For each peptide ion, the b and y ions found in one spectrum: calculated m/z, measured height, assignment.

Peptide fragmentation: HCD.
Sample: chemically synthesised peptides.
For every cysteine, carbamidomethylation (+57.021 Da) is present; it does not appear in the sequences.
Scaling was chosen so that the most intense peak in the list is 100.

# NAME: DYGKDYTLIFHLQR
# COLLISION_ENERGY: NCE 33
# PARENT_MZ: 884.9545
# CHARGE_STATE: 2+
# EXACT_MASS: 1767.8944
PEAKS
mz = 175.119 int = 23 label = y1; mz = 279.098 int = 20 label = b2; mz = 303.178 int = 18 label = y2; mz = 336.119 int = 7 label = b3; mz = 416.262 int = 28 label = y3; mz = 464.214 int = 24 label = b4; mz = 514.306 int = 1 label = y8 2+; mz = 553.320 int = 50 label = y4
mz = 579.241 int = 36 label = b5; mz = 595.838 int = 3 label = y9 2+; mz = 653.351 int = 3 label = y10 2+; mz = 700.389 int = 100 label = y5; mz = 717.399 int = 14 label = y11 2+; mz = 742.304 int = 12 label = b6; mz = 745.909 int = 18 label = y12 2+; mz = 813.473 int = 66 label = y6
mz = 827.441 int = 15 label = y13 2+; mz = 843.352 int = 4 label = b7; mz = 926.557 int = 57 label = y7; mz = 956.436 int = 5 label = b8; mz = 1027.605 int = 69 label = y8; mz = 1069.520 int = 3 label = b9; mz = 1190.668 int = 63 label = y9; mz = 1216.589 int = 2 label = b10
mz = 1305.695 int = 80 label = y10; mz = 1353.647 int = 3 label = b11; mz = 1433.790 int = 5 label = y11; mz = 1466.731 int = 2 label = b12; mz = 1490.811 int = 9 label = y12; mz = 1594.790 int = 2 label = b13

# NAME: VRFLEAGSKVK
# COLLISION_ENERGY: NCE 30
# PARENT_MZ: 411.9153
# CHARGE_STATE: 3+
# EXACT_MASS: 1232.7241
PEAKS
mz = 147.113 int = 10 label = y1; mz = 231.158 int = 8 label = y4 2+; mz = 246.181 int = 15 label = y2; mz = 256.177 int = 27 label = b2; mz = 259.668 int = 24 label = y5 2+; mz = 295.187 int = 31 label = y6 2+; mz = 323.190 int = 11 label = b5 2+; mz = 374.276 int = 8 label = y3
mz = 403.245 int = 58 label = b3; mz = 461.308 int = 19 label = y4; mz = 516.329 int = 96 label = b4; mz = 518.330 int = 89 label = y5; mz = 544.317 int = 8 label = b10 2+; mz = 567.835 int = 6 label = y10 2+; mz = 589.367 int = 75 label = y6; mz = 645.372 int = 100 label = b5
mz = 716.409 int = 7 label = b6; mz = 718.409 int = 15 label = y7; mz = 773.430 int = 6 label = b7; mz = 860.462 int = 3 label = b8

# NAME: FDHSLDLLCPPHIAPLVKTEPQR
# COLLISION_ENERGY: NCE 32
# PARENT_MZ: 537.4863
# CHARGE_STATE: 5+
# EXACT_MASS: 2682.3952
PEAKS
mz = 175.119 int = 7 label = y1; mz = 244.100 int = 2 label = b4 2+; mz = 300.642 int = 1 label = b5 2+; mz = 356.545 int = 2 label = y9 3+; mz = 358.156 int = 14 label = b6 2+; mz = 379.711 int = 16 label = y6 2+; mz = 400.162 int = 13 label = b3; mz = 400.230 int = 38 label = y3
mz = 414.698 int = 3 label = b7 2+; mz = 429.246 int = 8 label = y7 2+; mz = 463.605 int = 19 label = y12 3+; mz = 487.194 int = 14 label = b4; mz = 495.956 int = 31 label = y13 3+; mz = 528.307 int = 100 label = y14 3+; mz = 529.273 int = 14 label = y4; mz = 534.314 int = 22 label = y9 2+
mz = 569.833 int = 13 label = y10 2+; mz = 581.651 int = 46 label = y15 3+; mz = 600.278 int = 8 label = b5; mz = 619.345 int = 7 label = y16 3+; mz = 626.375 int = 16 label = y11 2+; mz = 630.321 int = 68 label = y5; mz = 657.040 int = 2 label = y17 3+; mz = 694.904 int = 23 label = y12 2+
mz = 715.305 int = 71 label = b6; mz = 743.430 int = 41 label = y13 2+; mz = 758.416 int = 31 label = y6; mz = 791.957 int = 71 label = y14 2+; mz = 794.416 int = 2 label = b21 3+; mz = 808.898 int = 2 label = b14 2+; mz = 828.389 int = 49 label = b7; mz = 857.484 int = 10 label = y7
mz = 871.972 int = 7 label = y15 2+; mz = 928.514 int = 3 label = y16 2+; mz = 941.473 int = 8 label = b8; mz = 970.568 int = 2 label = y8; mz = 1067.621 int = 19 label = y9; mz = 1138.658 int = 12 label = y10; mz = 1251.742 int = 3 label = y11; mz = 1388.801 int = 1 label = y12

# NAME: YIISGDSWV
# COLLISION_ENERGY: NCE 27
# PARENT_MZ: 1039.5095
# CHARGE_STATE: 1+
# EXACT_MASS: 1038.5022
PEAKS
mz = 277.155 int = 100 label = b2; mz = 304.166 int = 45 label = y2; mz = 390.239 int = 52 label = b3; mz = 391.198 int = 12 label = y3; mz = 477.271 int = 35 label = b4; mz = 534.292 int = 13 label = b5; mz = 563.246 int = 15 label = y5; mz = 649.319 int = 64 label = b6
mz = 650.278 int = 90 label = y6; mz = 736.351 int = 98 label = b7; mz = 763.362 int = 99 label = y7; mz = 922.430 int = 72 label = b8

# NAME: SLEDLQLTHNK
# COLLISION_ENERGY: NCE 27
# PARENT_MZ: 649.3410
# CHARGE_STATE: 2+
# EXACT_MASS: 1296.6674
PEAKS
mz = 147.113 int = 10 label = y1; mz = 201.123 int = 100 label = b2; mz = 261.156 int = 38 label = y2; mz = 330.166 int = 21 label = b3; mz = 398.215 int = 37 label = y3; mz = 427.248 int = 6 label = y7 2+; mz = 445.193 int = 43 label = b4; mz = 484.762 int = 14 label = y8 2+
mz = 499.262 int = 56 label = y4; mz = 549.283 int = 81 label = y9 2+; mz = 558.277 int = 20 label = b5; mz = 605.825 int = 20 label = y10 2+; mz = 612.346 int = 52 label = y5; mz = 686.336 int = 11 label = b6; mz = 740.405 int = 56 label = y6; mz = 799.420 int = 11 label = b7
mz = 853.489 int = 41 label = y7; mz = 900.467 int = 6 label = b8; mz = 968.516 int = 66 label = y8; mz = 1037.526 int = 8 label = b9; mz = 1097.559 int = 86 label = y9; mz = 1151.569 int = 8 label = b10

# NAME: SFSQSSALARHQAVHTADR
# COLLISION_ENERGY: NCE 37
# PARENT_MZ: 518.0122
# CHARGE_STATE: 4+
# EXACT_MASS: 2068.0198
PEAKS
mz = 175.119 int = 30 label = y1; mz = 235.108 int = 21 label = b2; mz = 300.148 int = 12 label = y5 2+; mz = 322.140 int = 2 label = b3; mz = 361.183 int = 6 label = y3; mz = 449.230 int = 1 label = y8 2+; mz = 462.231 int = 21 label = y4; mz = 482.596 int = 2 label = y13 3+
mz = 511.606 int = 5 label = y14 3+; mz = 517.760 int = 8 label = y9 2+; mz = 518.265 int = 5 label = b10 2+; mz = 540.617 int = 10 label = y15 3+; mz = 595.810 int = 5 label = y10 2+; mz = 599.290 int = 27 label = y5; mz = 612.314 int = 4 label = y17 3+; mz = 631.329 int = 23 label = y11 2+
mz = 687.871 int = 25 label = y12 2+; mz = 698.358 int = 11 label = y6; mz = 723.390 int = 35 label = y13 2+; mz = 766.906 int = 49 label = y14 2+; mz = 769.395 int = 12 label = y7; mz = 810.422 int = 100 label = y15 2+; mz = 1034.513 int = 6 label = y9; mz = 1035.522 int = 3 label = b10

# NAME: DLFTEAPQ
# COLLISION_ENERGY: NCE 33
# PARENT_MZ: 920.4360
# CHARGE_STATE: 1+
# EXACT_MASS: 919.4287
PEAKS
mz = 147.076 int = 11 label = y1; mz = 229.118 int = 35 label = b2; mz = 244.129 int = 100 label = y2; mz = 315.166 int = 23 label = y3; mz = 376.187 int = 21 label = b3; mz = 477.234 int = 12 label = b4; mz = 606.277 int = 5 label = b5; mz = 677.314 int = 5 label = b6